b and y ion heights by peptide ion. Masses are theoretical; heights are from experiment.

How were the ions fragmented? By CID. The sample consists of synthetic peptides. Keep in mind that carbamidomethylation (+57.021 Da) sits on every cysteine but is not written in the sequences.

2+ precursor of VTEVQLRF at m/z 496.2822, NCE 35
[
m/z 166.09: 40 (y1)
m/z 201.12: 11 (b2)
m/z 322.19: 12 (y2)
m/z 330.17: 6 (b3)
m/z 331.70: 1 (y5^2+)
m/z 396.22: 7 (y6^2+)
m/z 413.74: 100 (b7^2+)
m/z 429.23: 11 (b4)
m/z 435.27: 16 (y3)
m/z 446.75: 11 (y7^2+)
m/z 557.29: 6 (b5)
m/z 563.33: 18 (y4)
m/z 662.40: 25 (y5)
m/z 670.38: 7 (b6)
m/z 791.44: 30 (y6)
m/z 826.48: 76 (b7)
m/z 892.49: 2 (y7)
]

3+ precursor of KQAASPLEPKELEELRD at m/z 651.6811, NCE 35
[
m/z 257.16: 1 (b2)
m/z 290.15: 2 (y2)
m/z 399.24: 3 (b4)
m/z 403.23: 20 (y3)
m/z 452.22: 1 (y7^2+)
m/z 486.27: 4 (b5)
m/z 516.27: 4 (y8^2+)
m/z 532.27: 10 (y4)
m/z 564.80: 55 (y9^2+)
m/z 590.32: 5 (b11^2+)
m/z 629.32: 4 (y10^2+)
m/z 661.32: 8 (y5)
m/z 685.86: 1 (y11^2+)
m/z 696.40: 5 (b7)
m/z 711.39: 2 (b13^2+)
m/z 734.39: 30 (y12^2+)
m/z 774.40: 15 (y6)
m/z 775.91: 12 (b14^2+)
m/z 777.90: 18 (y13^2+)
m/z 813.42: 25 (y14^2+)
m/z 825.45: 37 (b8)
m/z 832.45: 2 (b15^2+)
m/z 848.94: 100 (y15^2+)
m/z 903.44: 32 (y7)
m/z 912.97: 98 (y16^2+)
m/z 1031.54: 3 (y8)
m/z 1128.59: 19 (y9)
m/z 1257.63: 2 (y10)
m/z 1467.77: 2 (y12)
]

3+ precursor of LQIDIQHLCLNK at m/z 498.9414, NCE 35
[
m/z 242.15: 13 (b2)
m/z 355.23: 2 (b3)
m/z 470.26: 1 (b4)
m/z 481.28: 2 (b8^2+)
m/z 513.28: 3 (y8^2+)
m/z 534.27: 1 (y4)
m/z 570.80: 10 (y9^2+)
m/z 627.34: 100 (y10^2+)
m/z 647.35: 1 (y5)
m/z 691.37: 7 (y11^2+)
m/z 784.41: 1 (y6)
]

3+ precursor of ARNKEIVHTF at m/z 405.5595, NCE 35
[
m/z 166.09: 14 (y1)
m/z 228.15: 3 (b2)
m/z 235.65: 6 (b4^2+)
m/z 267.13: 30 (y2)
m/z 300.17: 47 (b5^2+)
m/z 308.68: 2 (y5^2+)
m/z 342.19: 5 (b3)
m/z 356.71: 47 (b6^2+)
m/z 373.20: 2 (y6^2+)
m/z 470.28: 43 (b4)
m/z 474.77: 100 (b8^2+)
m/z 494.27: 3 (y8^2+)
m/z 503.26: 27 (y4)
m/z 525.30: 62 (b9^2+)
m/z 599.33: 9 (b5)
m/z 616.35: 15 (y5)
m/z 745.39: 3 (y6)
m/z 811.48: 1 (b7)
]

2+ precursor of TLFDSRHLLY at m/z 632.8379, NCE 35
[
m/z 182.08: 3 (y1)
m/z 215.14: 5 (b2)
m/z 295.17: 8 (y2)
m/z 362.21: 1 (b3)
m/z 394.72: 4 (y6^2+)
m/z 408.25: 1 (y3)
m/z 429.22: 12 (b7^2+)
m/z 452.24: 4 (y7^2+)
m/z 477.23: 7 (b4)
m/z 485.76: 59 (b8^2+)
m/z 525.77: 35 (y8^2+)
m/z 542.30: 100 (b9^2+)
m/z 545.31: 3 (y4)
m/z 582.31: 3 (y9^2+)
m/z 701.41: 2 (y5)
m/z 720.37: 4 (b6)
m/z 788.44: 8 (y6)
m/z 857.43: 13 (b7)
m/z 903.47: 10 (y7)
m/z 970.51: 14 (b8)
m/z 1050.54: 15 (y8)
m/z 1083.59: 9 (b9)
]

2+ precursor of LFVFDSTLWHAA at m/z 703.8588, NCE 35
[
m/z 261.16: 38 (b2)
m/z 298.15: 22 (y3)
m/z 360.23: 29 (b3)
m/z 484.23: 46 (y4)
m/z 507.30: 14 (b4)
m/z 524.25: 9 (y9^2+)
m/z 573.78: 30 (y10^2+)
m/z 597.31: 45 (y5)
m/z 622.32: 35 (b5)
m/z 623.82: 41 (b10^2+)
m/z 647.32: 36 (y11^2+)
m/z 659.33: 100 (b11^2+)
m/z 698.36: 3 (y6)
m/z 785.39: 38 (y7)
m/z 810.40: 16 (b7)
m/z 900.42: 52 (y8)
m/z 923.49: 32 (b8)
m/z 1047.49: 88 (y9)
m/z 1109.57: 19 (b9)
m/z 1146.56: 72 (y10)
m/z 1246.63: 9 (b10)
m/z 1293.63: 1 (y11)
]